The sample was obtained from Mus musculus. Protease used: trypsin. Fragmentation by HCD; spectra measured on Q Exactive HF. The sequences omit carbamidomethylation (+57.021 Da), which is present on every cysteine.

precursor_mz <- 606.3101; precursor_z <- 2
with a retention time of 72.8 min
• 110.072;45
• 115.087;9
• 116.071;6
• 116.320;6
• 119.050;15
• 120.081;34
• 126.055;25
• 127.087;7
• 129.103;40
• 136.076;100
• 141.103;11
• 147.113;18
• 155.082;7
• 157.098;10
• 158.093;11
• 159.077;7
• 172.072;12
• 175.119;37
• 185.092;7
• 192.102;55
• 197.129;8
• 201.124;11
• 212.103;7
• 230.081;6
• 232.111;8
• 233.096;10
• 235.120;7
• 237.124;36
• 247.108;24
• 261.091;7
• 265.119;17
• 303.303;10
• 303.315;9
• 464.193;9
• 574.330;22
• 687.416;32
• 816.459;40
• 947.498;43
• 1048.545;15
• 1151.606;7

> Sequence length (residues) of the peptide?
10 residues.

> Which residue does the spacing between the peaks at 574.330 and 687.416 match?
The residue matching the gap of 113.086 is leucine or isoleucine (L/I), residue mass 113.084.

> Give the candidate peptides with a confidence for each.
YTMEINTLAR, very high

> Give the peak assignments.
175.119 y1; 574.330 y5; 687.416 y6; 816.459 y7; 947.498 y8; 1048.545 y9; 265.119 b2; 158.093 y1-NH3; 247.108 b2-H2O; 237.124 a2; 233.096 int TM; 261.091 int ME; 136.076 immonium Y